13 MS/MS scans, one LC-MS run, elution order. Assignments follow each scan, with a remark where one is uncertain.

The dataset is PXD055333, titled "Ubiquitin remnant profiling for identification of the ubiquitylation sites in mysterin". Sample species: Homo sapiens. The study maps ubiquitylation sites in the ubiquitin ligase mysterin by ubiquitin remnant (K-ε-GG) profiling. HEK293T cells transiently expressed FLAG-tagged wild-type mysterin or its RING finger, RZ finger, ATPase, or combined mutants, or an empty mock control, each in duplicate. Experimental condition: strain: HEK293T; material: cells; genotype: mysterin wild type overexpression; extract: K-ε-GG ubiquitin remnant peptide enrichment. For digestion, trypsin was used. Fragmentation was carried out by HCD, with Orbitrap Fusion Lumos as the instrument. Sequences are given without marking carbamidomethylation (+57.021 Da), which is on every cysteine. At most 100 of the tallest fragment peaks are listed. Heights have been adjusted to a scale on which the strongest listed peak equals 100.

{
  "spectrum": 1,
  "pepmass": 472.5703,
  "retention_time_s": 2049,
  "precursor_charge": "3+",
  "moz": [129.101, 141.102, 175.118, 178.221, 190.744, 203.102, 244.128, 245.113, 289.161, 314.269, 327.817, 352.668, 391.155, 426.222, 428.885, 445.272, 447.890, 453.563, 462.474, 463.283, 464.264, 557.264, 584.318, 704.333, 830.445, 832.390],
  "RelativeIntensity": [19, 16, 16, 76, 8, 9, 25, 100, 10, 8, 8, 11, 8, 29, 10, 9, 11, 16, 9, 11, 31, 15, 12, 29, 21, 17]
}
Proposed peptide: K[GG]QNVQFMHNR (prob. 0.99)
Explained peaks: 175.118 -> y1, 289.161 -> y2, 352.668 -> y5++, 426.222 -> y3, 557.264 -> y4, 584.318 -> b4, 704.333 -> y5, 832.390 -> y6

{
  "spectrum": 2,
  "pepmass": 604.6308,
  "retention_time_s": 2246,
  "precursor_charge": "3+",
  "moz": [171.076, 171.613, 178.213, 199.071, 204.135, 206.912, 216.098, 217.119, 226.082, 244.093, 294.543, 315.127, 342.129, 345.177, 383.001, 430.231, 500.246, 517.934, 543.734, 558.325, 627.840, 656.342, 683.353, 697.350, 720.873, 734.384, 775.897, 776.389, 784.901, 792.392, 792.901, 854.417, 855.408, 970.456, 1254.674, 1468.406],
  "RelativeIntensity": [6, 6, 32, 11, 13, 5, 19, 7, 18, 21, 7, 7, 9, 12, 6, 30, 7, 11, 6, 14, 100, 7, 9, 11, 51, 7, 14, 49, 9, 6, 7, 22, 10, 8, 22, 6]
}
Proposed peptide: NEQGEPEDLK[GG]KPEGK (prob. 0.90)
Explained peaks: 204.135 -> y2, 216.098 -> a2, 226.082 -> b2-H2O, 244.093 -> b2, 342.129 -> internal PED, 430.231 -> y4, 558.325 -> y5, 627.840 -> y10++, 683.353 -> y11-H2O++, 697.350 -> internal PEDLK[GG], 720.873 -> y12++, 775.897 -> y13-H2O++, 776.389 -> y13-NH3++, 784.901 -> y13++, 1254.674 -> y10

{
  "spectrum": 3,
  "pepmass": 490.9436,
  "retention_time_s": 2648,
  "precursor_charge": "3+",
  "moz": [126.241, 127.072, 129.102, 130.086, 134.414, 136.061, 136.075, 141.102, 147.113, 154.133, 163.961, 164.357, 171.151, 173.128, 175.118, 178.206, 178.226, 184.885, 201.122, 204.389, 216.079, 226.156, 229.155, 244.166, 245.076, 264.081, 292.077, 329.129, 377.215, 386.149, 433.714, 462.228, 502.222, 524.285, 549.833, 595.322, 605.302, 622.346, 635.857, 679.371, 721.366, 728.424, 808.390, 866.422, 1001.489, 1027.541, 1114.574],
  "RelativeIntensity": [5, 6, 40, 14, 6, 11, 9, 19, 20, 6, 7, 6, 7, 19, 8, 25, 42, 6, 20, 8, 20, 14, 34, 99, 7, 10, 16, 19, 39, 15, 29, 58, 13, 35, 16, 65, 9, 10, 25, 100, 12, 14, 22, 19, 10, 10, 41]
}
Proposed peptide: ISGDK[GG]KLEEIPK (prob. 0.55); else ISGDKK[GG]LEEIPK (prob. 0.45)
The site of the modification is ambiguous.
Explained peaks (first sequence): 129.102 -> y1-H2O, 130.086 -> y1-NH3, 147.113 -> y1, 173.128 -> a2, 201.122 -> b2, 226.156 -> y2-H2O, 244.166 -> y2, 502.222 -> internal SGDK[GG], 549.833 -> y8++, 635.857 -> y10++, 679.371 -> y11++, 728.424 -> y6, 1114.574 -> b9

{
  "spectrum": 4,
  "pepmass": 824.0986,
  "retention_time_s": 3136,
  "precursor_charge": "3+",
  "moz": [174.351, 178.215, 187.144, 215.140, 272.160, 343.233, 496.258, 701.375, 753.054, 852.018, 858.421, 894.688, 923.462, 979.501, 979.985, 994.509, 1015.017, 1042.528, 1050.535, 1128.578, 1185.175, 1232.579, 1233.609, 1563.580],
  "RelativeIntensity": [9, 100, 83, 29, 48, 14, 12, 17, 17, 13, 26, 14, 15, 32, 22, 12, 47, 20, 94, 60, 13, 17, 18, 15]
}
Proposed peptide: TIGVAAK[GG]NQQITHANNTVSNFK (prob. 0.90)
Explained peaks: 187.144 -> a2, 215.140 -> b2, 272.160 -> b3, 858.421 -> y15++, 923.462 -> y8, 979.501 -> y16++, 994.509 -> y9, 1015.017 -> y17++, 1050.535 -> y18++, 1128.578 -> y20++

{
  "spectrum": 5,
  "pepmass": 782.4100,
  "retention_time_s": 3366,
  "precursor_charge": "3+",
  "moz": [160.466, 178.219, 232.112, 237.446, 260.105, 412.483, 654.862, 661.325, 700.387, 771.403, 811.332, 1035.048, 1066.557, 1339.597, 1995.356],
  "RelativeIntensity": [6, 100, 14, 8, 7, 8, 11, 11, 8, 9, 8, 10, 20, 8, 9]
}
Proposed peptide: CVQTAHNILK[GG]GLQQENHLK (prob. 0.60)
Explained peaks: 232.112 -> a2, 260.105 -> b2, 654.862 -> y10++, 1035.048 -> y17-NH3++, 1066.557 -> y9

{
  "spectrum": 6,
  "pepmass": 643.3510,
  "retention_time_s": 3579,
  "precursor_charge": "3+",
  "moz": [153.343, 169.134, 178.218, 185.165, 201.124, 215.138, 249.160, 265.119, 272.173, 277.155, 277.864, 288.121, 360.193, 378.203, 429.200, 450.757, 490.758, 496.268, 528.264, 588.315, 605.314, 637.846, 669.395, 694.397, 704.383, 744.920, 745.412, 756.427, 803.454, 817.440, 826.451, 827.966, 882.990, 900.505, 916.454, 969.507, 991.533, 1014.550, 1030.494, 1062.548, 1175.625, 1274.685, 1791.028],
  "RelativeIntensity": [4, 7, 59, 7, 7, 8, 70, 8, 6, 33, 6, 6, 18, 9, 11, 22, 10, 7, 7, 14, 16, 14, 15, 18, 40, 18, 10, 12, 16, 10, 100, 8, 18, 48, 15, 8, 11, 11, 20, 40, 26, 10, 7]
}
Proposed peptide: YLYTLVITDKEKAEK[GG] (prob. 0.90); else YLYTLVITDKEK[GG]AEK (prob. 0.05)
The site of the modification is ambiguous.
Explained peaks (first sequence): 215.138 -> internal TL, 249.160 -> a2, 265.119 -> internal YT, 277.155 -> b2, 360.193 -> internal LYT-H2O, 378.203 -> internal LYT, 588.315 -> y9++, 637.846 -> y10++, 694.397 -> y11++, 744.920 -> y12++, 817.440 -> y13-H2O++, 826.451 -> y13++, 882.990 -> y14++, 1062.548 -> y8, 1175.625 -> y9, 1274.685 -> y10

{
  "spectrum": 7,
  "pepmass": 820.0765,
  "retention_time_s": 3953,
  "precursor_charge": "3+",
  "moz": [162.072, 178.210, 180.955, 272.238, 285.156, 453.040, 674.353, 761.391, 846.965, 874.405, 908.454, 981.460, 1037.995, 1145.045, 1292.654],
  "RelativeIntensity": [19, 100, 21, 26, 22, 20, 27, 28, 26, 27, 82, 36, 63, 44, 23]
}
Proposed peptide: VANVIVDHSLQDCVFSK[GG]EAGR (prob. 0.90)
Explained peaks: 285.156 -> b3, 674.353 -> y5, 761.391 -> y6, 874.405 -> y14++, 908.454 -> y7, 981.460 -> y16++, 1037.995 -> y17++

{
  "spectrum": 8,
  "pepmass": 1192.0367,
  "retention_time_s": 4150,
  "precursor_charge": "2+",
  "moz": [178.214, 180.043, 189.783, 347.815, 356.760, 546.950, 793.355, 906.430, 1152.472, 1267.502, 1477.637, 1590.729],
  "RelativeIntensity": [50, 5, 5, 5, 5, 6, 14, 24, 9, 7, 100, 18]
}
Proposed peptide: SGQDYK[GG]IPIDNMTNEMEQR (prob. 0.60)
Explained peaks: 793.355 -> b6, 906.430 -> b7, 1152.472 -> y9, 1267.502 -> y10, 1477.637 -> y12, 1590.729 -> y13

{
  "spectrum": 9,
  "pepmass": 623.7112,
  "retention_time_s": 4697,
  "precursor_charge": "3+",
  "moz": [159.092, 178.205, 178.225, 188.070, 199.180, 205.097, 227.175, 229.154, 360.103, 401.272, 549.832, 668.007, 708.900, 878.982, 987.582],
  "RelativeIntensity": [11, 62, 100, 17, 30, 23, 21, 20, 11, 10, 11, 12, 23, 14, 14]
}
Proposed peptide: ILIIGESGVGK[GG]SSLLLR (prob. 0.60)
Explained peaks: 199.180 -> a2, 227.175 -> b2, 708.900 -> y13++, 987.582 -> y8

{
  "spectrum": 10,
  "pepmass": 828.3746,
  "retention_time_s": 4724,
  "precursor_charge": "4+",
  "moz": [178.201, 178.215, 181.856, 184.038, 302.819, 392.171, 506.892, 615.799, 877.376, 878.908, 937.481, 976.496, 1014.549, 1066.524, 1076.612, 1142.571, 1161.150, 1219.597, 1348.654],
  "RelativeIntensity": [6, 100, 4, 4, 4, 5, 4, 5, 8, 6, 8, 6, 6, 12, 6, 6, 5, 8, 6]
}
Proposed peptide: KFSNPYSIEYSELDCEEGWTQLK[GG]CGR (prob. 0.60)
Explained peaks: 392.171 -> y3, 937.481 -> b8, 976.496 -> y7, 1066.524 -> b9, 1219.597 -> y9, 1348.654 -> y10

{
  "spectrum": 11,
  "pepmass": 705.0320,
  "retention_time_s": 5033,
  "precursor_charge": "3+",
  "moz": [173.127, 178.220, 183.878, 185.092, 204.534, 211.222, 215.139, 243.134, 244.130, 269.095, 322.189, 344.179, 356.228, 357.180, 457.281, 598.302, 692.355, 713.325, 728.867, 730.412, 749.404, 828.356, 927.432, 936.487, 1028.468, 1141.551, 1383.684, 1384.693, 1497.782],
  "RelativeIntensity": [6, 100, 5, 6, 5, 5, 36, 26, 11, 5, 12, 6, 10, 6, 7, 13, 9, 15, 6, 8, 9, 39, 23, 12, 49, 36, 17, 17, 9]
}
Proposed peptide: IETATTLK[GG]LTVDDFEFR (prob. 0.99)
Explained peaks: 215.139 -> a2, 243.134 -> b2, 322.189 -> y2, 344.179 -> b3, 356.228 -> internal LK[GG], 457.281 -> internal TLK[GG], 598.302 -> y4, 692.355 -> y10++, 713.325 -> y5, 730.412 -> b7, 749.404 -> b13-H2O++, 828.356 -> y6, 927.432 -> y7, 1028.468 -> y8, 1141.551 -> y9, 1383.684 -> y10, 1384.693 -> y10 13C, 1497.782 -> b13-H2O

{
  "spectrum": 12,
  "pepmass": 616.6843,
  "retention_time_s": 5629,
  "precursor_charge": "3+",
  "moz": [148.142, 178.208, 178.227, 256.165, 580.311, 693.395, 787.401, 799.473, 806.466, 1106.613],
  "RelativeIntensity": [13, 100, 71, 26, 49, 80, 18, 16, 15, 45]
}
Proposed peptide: AAILMK[GG]GTAAILEYLR (prob. 0.90)
Explained peaks: 256.165 -> b3, 580.311 -> y4, 693.395 -> y5, 806.466 -> y6, 1106.613 -> y10

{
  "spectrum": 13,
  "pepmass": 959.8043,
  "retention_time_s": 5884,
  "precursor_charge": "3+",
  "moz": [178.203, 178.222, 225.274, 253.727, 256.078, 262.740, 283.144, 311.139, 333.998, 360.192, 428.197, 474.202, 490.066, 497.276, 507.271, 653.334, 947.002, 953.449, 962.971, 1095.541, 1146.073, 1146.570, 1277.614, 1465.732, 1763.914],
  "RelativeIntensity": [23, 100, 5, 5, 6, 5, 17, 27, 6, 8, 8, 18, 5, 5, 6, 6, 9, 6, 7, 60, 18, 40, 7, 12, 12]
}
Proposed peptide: YFYITPGICPSLSTMKAIVECAGGK[GG] (prob. 0.85); else YFYITPGICPSLSTMK[GG]AIVECAGGK (prob. 0.05)
The site of the modification is ambiguous.
Explained peaks (first sequence): 283.144 -> a2, 311.139 -> b2, 428.197 -> internal PGIC, 474.202 -> b3, 953.449 -> y17-NH3++, 1095.541 -> y20++, 1146.073 -> y21++, 1146.570 -> y21++ 13C, 1277.614 -> y11, 1465.732 -> y13